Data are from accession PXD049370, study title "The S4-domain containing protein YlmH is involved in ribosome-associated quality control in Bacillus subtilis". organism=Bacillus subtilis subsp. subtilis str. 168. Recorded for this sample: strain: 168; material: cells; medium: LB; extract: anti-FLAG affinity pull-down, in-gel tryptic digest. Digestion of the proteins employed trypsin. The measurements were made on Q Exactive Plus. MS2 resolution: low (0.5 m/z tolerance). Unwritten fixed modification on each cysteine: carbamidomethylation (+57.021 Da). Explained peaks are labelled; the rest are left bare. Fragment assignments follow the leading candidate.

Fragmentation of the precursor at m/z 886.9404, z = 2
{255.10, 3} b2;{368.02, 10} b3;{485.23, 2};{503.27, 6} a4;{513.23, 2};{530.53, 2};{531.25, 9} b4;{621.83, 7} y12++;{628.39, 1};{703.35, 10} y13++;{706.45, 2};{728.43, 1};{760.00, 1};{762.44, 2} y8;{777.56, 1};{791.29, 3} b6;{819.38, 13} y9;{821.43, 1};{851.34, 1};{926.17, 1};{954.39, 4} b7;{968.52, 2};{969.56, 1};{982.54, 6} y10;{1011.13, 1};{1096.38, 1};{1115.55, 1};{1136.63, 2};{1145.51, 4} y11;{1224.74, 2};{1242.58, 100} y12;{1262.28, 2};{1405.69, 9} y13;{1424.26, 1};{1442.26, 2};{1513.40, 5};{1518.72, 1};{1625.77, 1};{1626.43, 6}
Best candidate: [+26.0157]-LDIYPYYGSDASAAIK (0.85)
Mods: an acetaldehyde adduct on the N-terminus; Calculated mass: 1771.8669 Da; Mass error: -0.3 ppm; Intensity explained: 81%; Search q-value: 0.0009; Precursor neutral mass: 1771.866 Da